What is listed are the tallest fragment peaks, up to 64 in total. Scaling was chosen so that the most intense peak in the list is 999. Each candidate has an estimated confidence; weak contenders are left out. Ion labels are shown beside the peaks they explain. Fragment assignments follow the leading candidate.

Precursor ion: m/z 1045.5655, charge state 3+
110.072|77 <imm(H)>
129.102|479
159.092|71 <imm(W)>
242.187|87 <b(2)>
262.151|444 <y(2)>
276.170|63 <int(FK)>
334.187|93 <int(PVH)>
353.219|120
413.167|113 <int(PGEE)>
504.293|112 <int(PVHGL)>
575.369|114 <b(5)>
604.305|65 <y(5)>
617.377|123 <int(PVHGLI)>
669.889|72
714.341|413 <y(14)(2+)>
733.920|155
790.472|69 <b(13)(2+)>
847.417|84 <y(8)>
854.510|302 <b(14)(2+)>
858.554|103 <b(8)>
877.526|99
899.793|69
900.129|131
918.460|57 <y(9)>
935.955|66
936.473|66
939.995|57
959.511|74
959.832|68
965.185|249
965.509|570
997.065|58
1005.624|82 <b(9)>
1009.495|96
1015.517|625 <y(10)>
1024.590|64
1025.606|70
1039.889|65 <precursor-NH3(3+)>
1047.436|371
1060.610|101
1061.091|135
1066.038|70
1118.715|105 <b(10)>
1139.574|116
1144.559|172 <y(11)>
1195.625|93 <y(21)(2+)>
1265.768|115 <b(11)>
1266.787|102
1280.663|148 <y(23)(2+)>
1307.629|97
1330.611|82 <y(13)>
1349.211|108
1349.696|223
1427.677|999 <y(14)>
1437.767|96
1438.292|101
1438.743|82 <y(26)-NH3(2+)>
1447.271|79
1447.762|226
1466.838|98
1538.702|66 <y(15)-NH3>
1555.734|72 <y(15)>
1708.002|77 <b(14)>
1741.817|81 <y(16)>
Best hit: LKPVHGLIFLFKWQPGEEPAGSVVQDSR
Estimated confidence: 99%
Mods: none
Protein match: Ubiquitin carboxyl-terminal hydrolase isozyme L5 (UCHL5, Q9Y5K5)
Measured neutral mass: 3133.675 Da
Residues the ladder does not order: L1-K2, P3-H5, G6-L7, G16-E17, G21-V23, V24-D26, S27-R28

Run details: The material is from Homo sapiens. Cleavage enzyme: trypsin. Acquired with HCD fragmentation.